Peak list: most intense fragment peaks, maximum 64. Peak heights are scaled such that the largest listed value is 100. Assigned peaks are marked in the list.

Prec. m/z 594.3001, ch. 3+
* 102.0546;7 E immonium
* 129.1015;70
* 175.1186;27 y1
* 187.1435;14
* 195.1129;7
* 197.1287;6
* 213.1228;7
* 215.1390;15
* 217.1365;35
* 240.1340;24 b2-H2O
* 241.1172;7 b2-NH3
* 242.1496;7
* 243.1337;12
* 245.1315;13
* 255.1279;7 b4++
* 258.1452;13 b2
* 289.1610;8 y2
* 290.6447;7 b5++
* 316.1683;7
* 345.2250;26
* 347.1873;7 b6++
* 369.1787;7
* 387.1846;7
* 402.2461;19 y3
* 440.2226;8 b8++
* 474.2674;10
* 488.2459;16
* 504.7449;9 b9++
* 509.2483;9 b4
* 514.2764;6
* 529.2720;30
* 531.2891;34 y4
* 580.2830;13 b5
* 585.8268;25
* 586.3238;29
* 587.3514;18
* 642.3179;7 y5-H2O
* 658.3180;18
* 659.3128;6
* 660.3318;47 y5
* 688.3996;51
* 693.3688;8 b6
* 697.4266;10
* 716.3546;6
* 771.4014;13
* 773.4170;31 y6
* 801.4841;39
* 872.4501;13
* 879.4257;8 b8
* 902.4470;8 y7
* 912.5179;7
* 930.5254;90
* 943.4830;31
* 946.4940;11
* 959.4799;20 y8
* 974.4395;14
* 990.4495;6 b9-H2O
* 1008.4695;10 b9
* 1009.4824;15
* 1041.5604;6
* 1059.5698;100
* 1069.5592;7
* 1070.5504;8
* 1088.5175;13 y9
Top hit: KENHALEGELEELNR
ID confidence: 0.99
Mods: none | Molecular formula: C74H121N23O28 | Theoretical neutral mass: 1779.8751 Da | Precursor error: +1.9 ppm | Share of listed intensity explained: 30% | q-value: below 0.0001 | Observed mass: 1779.878 Da | Order not fixed by the main ion series: K1-E2, N3-H4

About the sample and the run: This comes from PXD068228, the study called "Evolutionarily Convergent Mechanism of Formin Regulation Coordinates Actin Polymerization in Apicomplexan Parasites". The sample is from Toxoplasma gondii ME49. The proteins underwent trypsin digestion. Which instrument? Orbitrap Eclipse.